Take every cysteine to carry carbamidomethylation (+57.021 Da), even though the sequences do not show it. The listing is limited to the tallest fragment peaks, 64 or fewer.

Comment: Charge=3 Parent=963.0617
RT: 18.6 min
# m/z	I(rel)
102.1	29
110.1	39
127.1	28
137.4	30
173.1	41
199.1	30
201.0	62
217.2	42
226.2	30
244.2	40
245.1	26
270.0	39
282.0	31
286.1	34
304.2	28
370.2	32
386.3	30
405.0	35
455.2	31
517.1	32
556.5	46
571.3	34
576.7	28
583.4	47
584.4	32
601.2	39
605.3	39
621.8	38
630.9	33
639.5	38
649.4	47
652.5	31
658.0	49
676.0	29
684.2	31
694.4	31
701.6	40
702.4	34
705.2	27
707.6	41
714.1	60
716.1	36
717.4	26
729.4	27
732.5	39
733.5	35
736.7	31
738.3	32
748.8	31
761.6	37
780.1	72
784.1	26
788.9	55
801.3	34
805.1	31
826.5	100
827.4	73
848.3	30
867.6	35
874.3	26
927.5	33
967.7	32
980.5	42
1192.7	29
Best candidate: AESSESDSDSDSDSSSEEETPQTQKPK, probability 0.90
Modified residues: none; Precursor mass error: -0.5 ppm; Matched intensity: 20%; Cleavages seen: 9 of 26; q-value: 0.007; Taxon: Mus musculus; Precursor neutral mass: 2886.163 Da
Interpreted peaks: y2 244.2 | y5 601.2 | y6 729.4 | y7 826.5 | y8 927.5 | y14++ 788.9 | y22++ 1192.7 | y24+++ 867.6 | b2 201.0 | y2-H2O 226.2 | a2 173.1

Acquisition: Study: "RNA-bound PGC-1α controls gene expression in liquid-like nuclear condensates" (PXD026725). Sampled organism(s): Mus musculus. The protease here was trypsin. Expect fragment mass errors of up to 0.5 m/z.